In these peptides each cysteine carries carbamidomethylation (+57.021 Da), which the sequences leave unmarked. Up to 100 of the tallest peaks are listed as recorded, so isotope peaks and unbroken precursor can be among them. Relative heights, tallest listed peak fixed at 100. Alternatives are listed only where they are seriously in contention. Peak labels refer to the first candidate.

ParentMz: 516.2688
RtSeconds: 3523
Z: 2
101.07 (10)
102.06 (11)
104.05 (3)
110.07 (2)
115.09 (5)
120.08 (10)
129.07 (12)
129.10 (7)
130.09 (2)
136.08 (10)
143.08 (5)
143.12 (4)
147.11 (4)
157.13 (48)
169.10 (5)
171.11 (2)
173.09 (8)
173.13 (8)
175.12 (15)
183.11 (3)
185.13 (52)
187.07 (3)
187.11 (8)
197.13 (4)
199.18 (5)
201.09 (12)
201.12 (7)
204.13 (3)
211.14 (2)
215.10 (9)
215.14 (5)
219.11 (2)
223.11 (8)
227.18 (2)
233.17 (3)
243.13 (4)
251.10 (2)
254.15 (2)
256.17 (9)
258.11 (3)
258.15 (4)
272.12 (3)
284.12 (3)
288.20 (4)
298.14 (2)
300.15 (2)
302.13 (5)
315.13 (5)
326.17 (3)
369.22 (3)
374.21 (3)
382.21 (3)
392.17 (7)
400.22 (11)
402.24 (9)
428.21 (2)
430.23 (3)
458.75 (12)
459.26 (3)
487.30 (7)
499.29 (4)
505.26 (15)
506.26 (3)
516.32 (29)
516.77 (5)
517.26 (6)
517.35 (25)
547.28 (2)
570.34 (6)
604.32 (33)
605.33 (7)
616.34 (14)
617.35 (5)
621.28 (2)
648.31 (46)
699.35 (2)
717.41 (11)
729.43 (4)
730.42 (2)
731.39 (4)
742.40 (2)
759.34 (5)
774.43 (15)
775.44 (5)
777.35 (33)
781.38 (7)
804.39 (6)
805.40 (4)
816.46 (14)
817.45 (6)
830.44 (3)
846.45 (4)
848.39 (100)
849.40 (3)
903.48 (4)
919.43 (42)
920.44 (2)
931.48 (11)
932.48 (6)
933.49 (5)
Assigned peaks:
  101.07 a2+
  102.06 imm(E)
  129.07 b2+
  175.12 y1+
  258.11 b3+
  315.13 b4+
  392.17 y3+
  428.21 b5+
  505.26 y4+
  506.26 y4+ M+1
  604.32 y5+
  605.33 y5+ M+1
  717.41 y6+
  774.43 y7+
Proposed peptide: GAEGIVICGR - 99%
PTMs: only the fixed ones
Mass error: +0.1 ppm
Bond coverage: 7 of 9
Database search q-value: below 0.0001
Measured neutral mass: 1030.523 Da
Likely interfering peptide: VDSLELQAR (2+, m/z 515.78): b2+ 215.10, b3+ 302.13, y3+ 374.21, y4+ 487.30, y5+ 616.34, y6+ 729.43, y7+ 816.46, y8+ 931.48

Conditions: enzyme=trypsin. For these measurements the instrument was Orbitrap Exploris 480 and fragmentation was done by HCD.